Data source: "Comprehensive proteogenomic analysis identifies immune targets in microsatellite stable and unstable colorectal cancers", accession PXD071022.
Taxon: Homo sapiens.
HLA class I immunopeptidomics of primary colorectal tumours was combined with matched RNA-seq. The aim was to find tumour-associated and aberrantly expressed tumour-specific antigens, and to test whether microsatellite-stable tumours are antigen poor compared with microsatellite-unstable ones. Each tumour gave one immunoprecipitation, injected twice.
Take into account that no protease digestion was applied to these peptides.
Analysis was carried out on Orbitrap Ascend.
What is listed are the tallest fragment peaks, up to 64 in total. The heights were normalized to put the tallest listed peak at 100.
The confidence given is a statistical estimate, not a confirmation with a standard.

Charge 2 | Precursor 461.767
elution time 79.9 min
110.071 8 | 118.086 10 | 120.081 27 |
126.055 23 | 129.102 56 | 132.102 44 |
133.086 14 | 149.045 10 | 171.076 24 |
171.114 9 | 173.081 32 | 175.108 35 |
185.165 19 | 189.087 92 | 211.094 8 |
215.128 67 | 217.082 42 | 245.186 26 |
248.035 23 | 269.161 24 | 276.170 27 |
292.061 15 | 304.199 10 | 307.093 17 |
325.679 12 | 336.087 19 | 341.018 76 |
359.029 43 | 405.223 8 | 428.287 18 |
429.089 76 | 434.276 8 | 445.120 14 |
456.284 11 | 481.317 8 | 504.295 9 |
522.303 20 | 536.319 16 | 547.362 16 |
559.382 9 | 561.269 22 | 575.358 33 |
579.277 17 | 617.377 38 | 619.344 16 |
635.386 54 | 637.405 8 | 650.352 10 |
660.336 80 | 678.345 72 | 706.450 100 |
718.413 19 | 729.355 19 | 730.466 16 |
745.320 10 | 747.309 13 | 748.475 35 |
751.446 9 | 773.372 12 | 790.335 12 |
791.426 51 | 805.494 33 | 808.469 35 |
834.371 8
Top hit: SEFKSVLL
Probability: 0.99
Not ruled out: none found
Theoretical neutral mass: 921.5171 Da
Matched intensity: 35%
Protein: Wolframin (WFS1, O76024)
Residues: 808-815
Species: Homo sapiens
Interpreted peaks: [(120.081, "F immonium"), (132.102, "y1"), (189.087, "a2"), (217.082, "b2"), (245.186, "y2"), (428.287, "internal KSVL"), (559.382, "y5"), (561.269, "b5-H2O"), (579.277, "b5"), (650.352, "a6"), (660.336, "b6-H2O"), (678.345, "b6"), (706.450, "y6"), (791.426, "b7")]
Further peaks fit a co-eluting peptide: VLAHTILGV [z=2] - y1 118.086, y2 175.108, b5 522.303, b6 635.386, b7 748.475, b8 805.494